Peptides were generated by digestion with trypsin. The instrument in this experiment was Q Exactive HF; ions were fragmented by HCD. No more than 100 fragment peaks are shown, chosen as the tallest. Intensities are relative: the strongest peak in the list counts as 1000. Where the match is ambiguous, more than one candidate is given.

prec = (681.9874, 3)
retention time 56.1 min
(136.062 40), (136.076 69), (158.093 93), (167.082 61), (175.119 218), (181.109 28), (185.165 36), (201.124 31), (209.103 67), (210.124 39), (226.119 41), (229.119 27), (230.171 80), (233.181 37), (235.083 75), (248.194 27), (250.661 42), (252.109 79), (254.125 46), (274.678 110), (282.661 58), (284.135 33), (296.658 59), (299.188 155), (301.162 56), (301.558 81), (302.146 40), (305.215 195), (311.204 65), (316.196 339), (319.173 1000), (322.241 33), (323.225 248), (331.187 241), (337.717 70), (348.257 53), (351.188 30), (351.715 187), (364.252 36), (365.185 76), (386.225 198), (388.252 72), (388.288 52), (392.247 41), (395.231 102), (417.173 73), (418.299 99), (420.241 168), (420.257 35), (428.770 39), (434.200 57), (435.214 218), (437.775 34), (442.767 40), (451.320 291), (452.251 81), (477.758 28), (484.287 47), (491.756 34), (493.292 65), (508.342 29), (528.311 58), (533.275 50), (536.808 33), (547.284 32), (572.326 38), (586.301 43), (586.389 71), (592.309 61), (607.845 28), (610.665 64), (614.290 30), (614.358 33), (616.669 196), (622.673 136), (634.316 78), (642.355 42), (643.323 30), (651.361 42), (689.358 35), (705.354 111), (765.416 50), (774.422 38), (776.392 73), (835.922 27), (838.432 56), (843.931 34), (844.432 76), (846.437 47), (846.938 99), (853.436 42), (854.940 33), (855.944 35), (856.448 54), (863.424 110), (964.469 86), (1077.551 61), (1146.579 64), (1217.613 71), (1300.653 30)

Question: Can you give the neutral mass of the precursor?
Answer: Neutral mass: 2042.940 Da; formula: (m/z − 1.00728) × 3.

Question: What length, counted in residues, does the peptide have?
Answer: It contains 16 residues.

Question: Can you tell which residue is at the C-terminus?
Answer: Arginine [R].

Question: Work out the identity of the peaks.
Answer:
ion	m/z
y1	175.119
y3	319.173
y4	434.200
y5	547.284
y6	634.316
y7	705.354
y8	776.392
y9	863.424
y10	964.469
y11	1077.551
b1	392.247
b2++	274.678
b3++	365.185
y1-NH3	158.093
y3-H2O	301.162
y3-NH3	302.146
y4-NH3	417.173
y12-H3PO4	1146.579
y13-H3PO4	1217.613
b3-H3PO4++	316.196
b4-H3PO4++	351.715
b5-H3PO4++	435.214
b6-H3PO4++	491.756
a1	364.252
whole tag	305.215

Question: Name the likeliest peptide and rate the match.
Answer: [TMTpro]-SRT[Phospho]AS[Phospho]LTSAASIDGSR (probable, 95%)

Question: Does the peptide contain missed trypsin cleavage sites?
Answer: The sequence shows 1: after R2.

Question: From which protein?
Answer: Protein NDRG2 (Ndrg2, Q9QYG0), residues 328 to 343.

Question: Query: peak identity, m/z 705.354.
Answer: m/z 705.354 = y7; the last 7 residues (ASIDGSR), charge 1+.